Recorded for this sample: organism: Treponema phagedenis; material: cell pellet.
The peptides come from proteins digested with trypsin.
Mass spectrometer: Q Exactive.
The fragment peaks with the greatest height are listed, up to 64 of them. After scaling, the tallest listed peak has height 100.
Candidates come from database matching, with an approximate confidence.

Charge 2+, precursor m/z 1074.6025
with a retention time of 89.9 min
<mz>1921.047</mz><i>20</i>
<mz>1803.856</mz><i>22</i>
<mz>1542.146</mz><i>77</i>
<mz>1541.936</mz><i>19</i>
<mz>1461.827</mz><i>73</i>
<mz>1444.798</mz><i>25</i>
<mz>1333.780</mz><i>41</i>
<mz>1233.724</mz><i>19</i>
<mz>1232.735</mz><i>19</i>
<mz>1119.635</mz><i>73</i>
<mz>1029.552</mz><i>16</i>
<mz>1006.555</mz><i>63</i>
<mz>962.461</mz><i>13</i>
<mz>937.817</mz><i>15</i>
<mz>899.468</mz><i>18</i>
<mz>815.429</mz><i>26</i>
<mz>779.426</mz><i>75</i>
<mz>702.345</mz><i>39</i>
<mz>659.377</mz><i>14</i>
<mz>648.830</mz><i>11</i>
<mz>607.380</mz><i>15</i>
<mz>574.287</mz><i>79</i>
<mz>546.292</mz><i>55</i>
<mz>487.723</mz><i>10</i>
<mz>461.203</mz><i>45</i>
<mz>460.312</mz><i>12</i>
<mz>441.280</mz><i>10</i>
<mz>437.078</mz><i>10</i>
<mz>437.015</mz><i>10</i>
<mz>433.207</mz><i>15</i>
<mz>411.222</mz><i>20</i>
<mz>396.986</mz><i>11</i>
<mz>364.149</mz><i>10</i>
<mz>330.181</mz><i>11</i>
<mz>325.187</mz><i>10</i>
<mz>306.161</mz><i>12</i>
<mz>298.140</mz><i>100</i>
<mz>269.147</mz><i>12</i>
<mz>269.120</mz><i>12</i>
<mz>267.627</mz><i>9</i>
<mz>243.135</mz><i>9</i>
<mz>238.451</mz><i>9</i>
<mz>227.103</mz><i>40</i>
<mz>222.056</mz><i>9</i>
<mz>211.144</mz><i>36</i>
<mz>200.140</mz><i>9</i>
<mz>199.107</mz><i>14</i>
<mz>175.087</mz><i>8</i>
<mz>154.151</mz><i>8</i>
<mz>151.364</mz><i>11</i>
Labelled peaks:
  199.107 int(PE-CO)
  211.144 b2
  227.103 int(PE)
  298.140 int(PEA)
  364.149 int(EAY)
  411.222 b4
  433.207 int(IGDF)
  460.312 y4
  461.203 int(PEAY)
  546.292 a5
  574.287 b5
  607.380 y5
  702.345 int(PEAYLQ)
  779.426 y7
  815.429 b7
  1006.555 y9
  1029.552 b9
  1119.635 y10
  1232.735 y11
  1333.780 y12
  1444.798 y13-NH3
  1461.827 y13
  1921.047 y17-NH3
Peptide matches: {"IPEAYLQTIINIGDFSLIK": "99%"}
Mods: none | Elemental formula: C101H162N22O29 | Theoretical neutral mass: 2147.1878 Da | Mass error: +1.2 ppm | Explained intensity: 70% | Bond coverage: 11 of 18 | Measured neutral mass: 2147.190 Da | Order taken from the database: I1-P2, E3-A4, N11-I12, G13-D14, S16-K19